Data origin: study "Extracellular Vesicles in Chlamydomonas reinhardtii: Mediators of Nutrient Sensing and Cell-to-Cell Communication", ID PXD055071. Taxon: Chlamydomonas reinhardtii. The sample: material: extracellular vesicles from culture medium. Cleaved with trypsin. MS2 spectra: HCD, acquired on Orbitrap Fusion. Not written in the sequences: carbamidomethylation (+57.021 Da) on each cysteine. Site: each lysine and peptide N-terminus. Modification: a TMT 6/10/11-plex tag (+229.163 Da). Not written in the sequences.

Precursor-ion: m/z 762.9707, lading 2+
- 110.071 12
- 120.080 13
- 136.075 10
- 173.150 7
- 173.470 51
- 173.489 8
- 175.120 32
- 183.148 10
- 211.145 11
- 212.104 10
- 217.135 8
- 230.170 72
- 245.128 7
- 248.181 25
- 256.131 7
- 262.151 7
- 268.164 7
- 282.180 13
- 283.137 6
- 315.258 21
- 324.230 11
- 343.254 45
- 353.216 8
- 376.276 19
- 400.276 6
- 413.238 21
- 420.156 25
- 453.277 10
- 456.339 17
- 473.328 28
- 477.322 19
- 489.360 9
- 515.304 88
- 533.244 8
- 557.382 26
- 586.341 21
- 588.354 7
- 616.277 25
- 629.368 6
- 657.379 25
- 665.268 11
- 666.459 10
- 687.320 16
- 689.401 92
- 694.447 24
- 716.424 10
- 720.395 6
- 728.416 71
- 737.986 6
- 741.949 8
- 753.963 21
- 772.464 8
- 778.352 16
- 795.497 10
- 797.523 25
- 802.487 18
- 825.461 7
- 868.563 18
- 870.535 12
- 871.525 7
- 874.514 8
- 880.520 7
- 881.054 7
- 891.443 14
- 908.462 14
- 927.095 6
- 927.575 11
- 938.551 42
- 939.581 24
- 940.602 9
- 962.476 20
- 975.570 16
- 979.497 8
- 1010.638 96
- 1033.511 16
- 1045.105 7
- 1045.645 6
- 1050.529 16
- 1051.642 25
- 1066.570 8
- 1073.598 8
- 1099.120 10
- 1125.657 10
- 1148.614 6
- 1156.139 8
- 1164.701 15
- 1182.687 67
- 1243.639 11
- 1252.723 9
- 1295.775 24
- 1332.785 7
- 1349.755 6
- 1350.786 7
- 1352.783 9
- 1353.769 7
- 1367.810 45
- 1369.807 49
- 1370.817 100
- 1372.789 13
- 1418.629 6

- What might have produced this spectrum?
  #1 LGDAAAPLLLSVR | 0.98

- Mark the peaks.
  175.120 → y1
797.523 → y7
868.563 → y8
1010.638 → y10
1125.657 → y11
1182.687 → y12
343.254 → b1
400.276 → b2
515.304 → b3
586.341 → b4
657.379 → b5
728.416 → b6
825.461 → b7
938.551 → b8
1051.642 → b9
315.258 → a1
753.963 → precursor-H2O^2+
282.180 → internal APL
324.230 → internal PLL
353.216 → internal AAPL
230.170 → whole tag

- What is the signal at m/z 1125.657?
  That's y11 at m/z 1125.657, in other words the last 11 residues (DAAAPLLLSVR), charge 1+.